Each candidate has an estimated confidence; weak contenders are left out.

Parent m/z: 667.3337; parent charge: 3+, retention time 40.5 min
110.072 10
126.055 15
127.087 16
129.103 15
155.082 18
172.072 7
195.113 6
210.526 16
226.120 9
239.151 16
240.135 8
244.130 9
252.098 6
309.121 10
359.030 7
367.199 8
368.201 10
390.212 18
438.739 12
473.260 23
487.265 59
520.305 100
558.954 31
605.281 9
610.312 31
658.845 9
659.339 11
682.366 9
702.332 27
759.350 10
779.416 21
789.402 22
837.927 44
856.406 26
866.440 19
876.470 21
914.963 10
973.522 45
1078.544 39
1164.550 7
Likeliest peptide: [Carbamyl]-PQGPPQQGGHPPPPQGRPQ, probability 90%
Mods: carbamylation on the N-terminus
Formula: C86H130N30O26
Calculated mass: 1998.9773 Da
Intensity explained: 51%
Bonds covered: 8 of 18
Protein: Salivary acidic proline-rich phosphoprotein 1/2 (PRH1, P02810)
Stretches of unproven order: P1-Q2, P5-H10, P14-R17, P18-Q19
Assigned peaks: 487.265 (y9^2+), 973.522 (y9), 837.927 (y16^2+), 558.954 (y16^3+), 789.402 (y15^2+), 876.470 (y8), 779.416 (y7), 866.440 (y17^2+), 155.082 (GP internal), 390.212 (y7^2+), 127.087 (GP-28 internal), 438.739 (y8^2+), 759.350 (b7-17), 309.121 (b3-17), 110.072 (imm. H), 244.130 (y2), 226.120 (y2-18), 682.366 (y6), 605.281 (PQQGGH internal), 252.098 (b2-17), 195.113 (PP internal)

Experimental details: The sample originates from Homo sapiens. Sample conditions: material: stimulated saliva; extract: LysC and trypsin digest; method: nano-LC C18 reversed phase, Q Exactive HF, top12 DDA HCD. Frag. method: HCD.